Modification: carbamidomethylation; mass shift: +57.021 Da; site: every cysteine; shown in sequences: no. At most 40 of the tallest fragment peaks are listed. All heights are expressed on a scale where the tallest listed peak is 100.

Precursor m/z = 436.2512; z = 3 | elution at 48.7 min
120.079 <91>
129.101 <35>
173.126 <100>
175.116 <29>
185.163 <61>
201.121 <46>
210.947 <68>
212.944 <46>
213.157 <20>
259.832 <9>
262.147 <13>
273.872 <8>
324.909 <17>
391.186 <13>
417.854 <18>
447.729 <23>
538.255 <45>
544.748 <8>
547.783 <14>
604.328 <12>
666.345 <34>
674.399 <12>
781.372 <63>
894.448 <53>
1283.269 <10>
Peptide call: VLSIIDKYAER
Probability correct: 99%
Modifications: none
Formula: C59H99N15O18
Theoretical neutral mass: 1305.7293 Da
Intensity explained: 43%
Cleavages seen: 7 of 10
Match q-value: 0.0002
Observed mass: 1305.732 Da
Order not shown by the fragments: S3-I4, Y8-E10
Fragment matches:
175.12  y1
538.26  y4
666.35  y5
781.37  y6
391.19  y6 2+
894.45  y7
447.73  y7 2+
547.78  y9 2+
604.33  y10 2+
213.16  b2
185.16  a2

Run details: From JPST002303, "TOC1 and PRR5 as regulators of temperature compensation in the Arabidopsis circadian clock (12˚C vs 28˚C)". Sample source (organism): Arabidopsis thaliana. Proteins were proteolysed with trypsin. Acquisition: HCD on Orbitrap Exploris 480.